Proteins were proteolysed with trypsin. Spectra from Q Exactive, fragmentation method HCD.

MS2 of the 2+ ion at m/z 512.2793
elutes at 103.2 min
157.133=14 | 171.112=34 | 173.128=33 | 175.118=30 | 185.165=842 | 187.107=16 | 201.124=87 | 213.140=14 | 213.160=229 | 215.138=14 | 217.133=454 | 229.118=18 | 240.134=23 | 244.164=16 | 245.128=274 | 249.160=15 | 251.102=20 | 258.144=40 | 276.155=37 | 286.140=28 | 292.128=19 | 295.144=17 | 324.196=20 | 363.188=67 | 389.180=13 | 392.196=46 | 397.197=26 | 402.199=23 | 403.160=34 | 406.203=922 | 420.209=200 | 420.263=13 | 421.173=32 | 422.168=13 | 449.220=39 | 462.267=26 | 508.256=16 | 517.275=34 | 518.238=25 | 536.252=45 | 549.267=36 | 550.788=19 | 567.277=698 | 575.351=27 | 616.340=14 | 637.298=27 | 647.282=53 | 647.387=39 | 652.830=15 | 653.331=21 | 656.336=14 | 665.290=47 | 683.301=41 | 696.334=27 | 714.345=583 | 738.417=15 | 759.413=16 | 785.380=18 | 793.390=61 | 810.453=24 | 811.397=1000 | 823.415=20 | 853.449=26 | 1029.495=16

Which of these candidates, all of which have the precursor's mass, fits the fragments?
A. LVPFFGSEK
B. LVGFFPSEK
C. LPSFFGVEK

The peptide is LVPFFGSEK (A). How many b and y ions match? 8 for A, 5 for B and 1 for C.

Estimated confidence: very strong
Fragment matches: 185.17 a2; 213.16 b2; 217.13 int. PF-CO; 245.13 int. PF; 258.14 y2-H2O; 276.16 y2; 292.13 int. FGS; 295.14 int. FF; 363.19 y3; 392.20 int. PFF; 397.20 y7-H2O++; 402.20 y4-H2O; 406.20 y7++; 420.21 y4; 421.17 int. FGSE; 449.22 int. PFFG; 536.25 int. PFFGS; 549.27 y5-H2O; 567.28 y5; 665.29 int. PFFGSE; 696.33 y6-H2O; 714.35 y6; 793.39 y7-H2O; 811.40 y7